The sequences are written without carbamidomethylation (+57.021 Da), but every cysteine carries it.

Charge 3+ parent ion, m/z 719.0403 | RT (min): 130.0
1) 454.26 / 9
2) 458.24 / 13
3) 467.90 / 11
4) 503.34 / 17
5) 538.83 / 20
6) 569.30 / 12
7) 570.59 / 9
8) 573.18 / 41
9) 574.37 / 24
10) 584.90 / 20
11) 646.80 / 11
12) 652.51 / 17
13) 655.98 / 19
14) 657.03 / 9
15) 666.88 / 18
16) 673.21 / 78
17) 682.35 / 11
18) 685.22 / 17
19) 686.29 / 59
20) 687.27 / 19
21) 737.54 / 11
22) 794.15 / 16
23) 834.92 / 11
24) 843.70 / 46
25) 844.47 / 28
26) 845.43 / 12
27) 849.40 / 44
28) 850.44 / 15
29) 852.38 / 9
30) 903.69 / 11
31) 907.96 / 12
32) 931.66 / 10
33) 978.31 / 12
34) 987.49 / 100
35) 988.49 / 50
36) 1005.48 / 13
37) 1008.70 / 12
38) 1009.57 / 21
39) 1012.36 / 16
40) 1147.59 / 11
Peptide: AAPLDSIHSLAAYYIDCIR[Label:13C(6)]
Certainty: 99%
Modifications: a heavy SILAC label on R19 | Error: +5.4 ppm | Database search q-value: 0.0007 | From protein: Fatty acid synthase (FASN, P49327) | Organism: Homo sapiens | Observed mass: 2154.099 Da | Order taken from the database: A1-L10, I18-R19
What each peak is: 454.26: y3 +CIR[Label:13C(6)]; 569.30: y4 +D; 682.35: y5 +I; 1008.70: y7 +YY; 1005.48: b10; 503.34: b10^2; 538.83: b11^2 +A; 1147.59: b12 +A; 655.98: b13^2 +Y; 737.54: b14^2 +Y; 794.15: b15^2 +I; 931.66: b17^2 +DC; 646.80: b13-H2O^2; 987.49: b10-H2O or b18^2

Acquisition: organism=Homo sapiens. The sample: strain: RPE-1; material: cell lysate; extract: GFP nanotrap immunoprecipitation; silac channels: GFP (light), GFP-SNX3 (medium), GFP-SNX12 (heavy). The sample was digested using trypsin. The spectra come from LTQ Orbitrap Velos, and fragmentation was by CID. The fragment scans are low resolution (about ±0.5 m/z).